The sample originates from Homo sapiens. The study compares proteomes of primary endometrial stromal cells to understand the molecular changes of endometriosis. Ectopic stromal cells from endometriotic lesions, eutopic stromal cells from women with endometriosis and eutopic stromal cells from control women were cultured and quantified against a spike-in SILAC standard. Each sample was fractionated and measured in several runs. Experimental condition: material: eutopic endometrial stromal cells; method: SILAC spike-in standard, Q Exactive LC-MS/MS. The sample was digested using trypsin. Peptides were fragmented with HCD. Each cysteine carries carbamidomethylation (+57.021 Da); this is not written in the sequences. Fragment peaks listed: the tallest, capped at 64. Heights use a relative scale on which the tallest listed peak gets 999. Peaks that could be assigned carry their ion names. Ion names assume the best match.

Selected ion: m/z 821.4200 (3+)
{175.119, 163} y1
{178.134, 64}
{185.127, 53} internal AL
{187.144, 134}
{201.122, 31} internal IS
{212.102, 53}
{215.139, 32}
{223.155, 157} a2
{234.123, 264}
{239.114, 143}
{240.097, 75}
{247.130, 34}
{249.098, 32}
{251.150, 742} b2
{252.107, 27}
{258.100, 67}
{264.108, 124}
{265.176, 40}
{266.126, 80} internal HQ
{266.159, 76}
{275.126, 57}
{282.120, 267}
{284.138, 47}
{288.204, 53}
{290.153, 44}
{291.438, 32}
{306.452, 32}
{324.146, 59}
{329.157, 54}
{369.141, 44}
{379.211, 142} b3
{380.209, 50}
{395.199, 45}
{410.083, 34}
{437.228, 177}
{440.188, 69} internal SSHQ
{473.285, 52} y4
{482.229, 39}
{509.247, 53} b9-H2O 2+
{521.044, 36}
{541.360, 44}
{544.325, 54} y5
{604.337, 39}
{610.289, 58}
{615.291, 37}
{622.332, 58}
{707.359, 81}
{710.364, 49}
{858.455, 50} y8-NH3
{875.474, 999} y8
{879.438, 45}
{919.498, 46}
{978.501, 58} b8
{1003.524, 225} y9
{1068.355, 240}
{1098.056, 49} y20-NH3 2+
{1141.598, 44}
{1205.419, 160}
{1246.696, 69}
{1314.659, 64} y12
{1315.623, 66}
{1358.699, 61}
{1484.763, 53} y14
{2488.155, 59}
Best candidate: IHQQ(deam)ELEVGISSHQPSFAALNR
Confidence: fairly confident, 85%
Mods: deamidation on Q4 | Elemental formula: C107H168N32O35 | Theoretical neutral mass: 2461.2350 Da | Error: +1.3 ppm | Source protein: Utrophin (UTRN, P46939) | Residues: 2016-2037 | Species: Homo sapiens | Measured neutral mass: 2461.238 Da